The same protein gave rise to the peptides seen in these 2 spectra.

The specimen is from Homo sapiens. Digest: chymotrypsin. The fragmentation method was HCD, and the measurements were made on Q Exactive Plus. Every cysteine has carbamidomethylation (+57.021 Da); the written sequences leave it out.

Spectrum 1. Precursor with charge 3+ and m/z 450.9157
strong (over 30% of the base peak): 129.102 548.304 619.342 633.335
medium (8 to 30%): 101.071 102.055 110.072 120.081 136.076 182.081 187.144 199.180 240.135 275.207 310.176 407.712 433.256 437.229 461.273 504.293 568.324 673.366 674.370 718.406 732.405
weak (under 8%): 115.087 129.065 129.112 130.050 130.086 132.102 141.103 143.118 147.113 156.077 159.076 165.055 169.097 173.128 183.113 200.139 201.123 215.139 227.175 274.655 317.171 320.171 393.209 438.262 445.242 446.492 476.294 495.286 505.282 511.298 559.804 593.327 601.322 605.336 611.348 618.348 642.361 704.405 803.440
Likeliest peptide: RYLAEVASGEKK [99%]
Explained peaks: E immonium = 102.055; y1-H2O = 129.102; a1 = 129.112; y1-NH3 = 130.086; Y immonium = 136.076; y1 = 147.113; int. AS = 159.076; y5²⁺ = 274.655; y2 = 275.207; y6²⁺ = 310.176; b5²⁺ = 317.171; b2 = 320.171; b3 = 433.256; b8-NH3²⁺ = 437.229; precursor-NH3³⁺ = 445.242; y4 = 461.273; b4 = 504.293; y5 = 548.304; a5 = 605.336; y6 = 619.342; b5 = 633.335; a6 = 704.405; y7 = 718.406; b6 = 732.405; b7 = 803.440

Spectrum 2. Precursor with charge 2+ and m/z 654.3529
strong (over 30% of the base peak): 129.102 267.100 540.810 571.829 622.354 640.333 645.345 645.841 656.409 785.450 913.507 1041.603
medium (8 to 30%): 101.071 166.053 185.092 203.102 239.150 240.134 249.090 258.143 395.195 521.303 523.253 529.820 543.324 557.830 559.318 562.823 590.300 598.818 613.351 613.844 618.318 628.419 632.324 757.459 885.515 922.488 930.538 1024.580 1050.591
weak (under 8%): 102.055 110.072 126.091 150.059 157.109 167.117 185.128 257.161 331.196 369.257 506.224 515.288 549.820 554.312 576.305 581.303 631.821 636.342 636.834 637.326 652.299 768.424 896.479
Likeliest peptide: RVISSIEQKTM(ox) [99%]
Explained peaks: Q immonium = 101.071; E immonium = 102.055; y1 = 166.053; y2-CH4SO = 203.102; b2-NH3 = 239.150; y2-H2O = 249.090; int. QK = 257.161; y2 = 267.100; y3-CH4SO = 331.196; b3 = 369.257; y3 = 395.195; y4-NH3 = 506.224; b9²⁺ = 521.303; y4 = 523.253; b5 = 543.324; b10-H2O²⁺ = 562.823; b10²⁺ = 571.829; y10²⁺ = 576.305; precursor-CH4SO²⁺ = 622.354; precursor-H2O²⁺ = 645.345; precursor-NH3²⁺ = 645.841; y5 = 652.299; b6 = 656.409; a7 = 757.459; b7-NH3 = 768.424; b7 = 785.450; a8 = 885.515; b8-NH3 = 896.479; b8 = 913.507; b9-NH3 = 1024.580; b9 = 1041.603

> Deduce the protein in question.
14-3-3 protein eta (YWHAH, Q04917).

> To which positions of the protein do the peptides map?
RVISSIEQKTM (61-71), RYLAEVASGEKK (132-143).

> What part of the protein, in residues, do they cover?
23 of 246 residues covered (9%).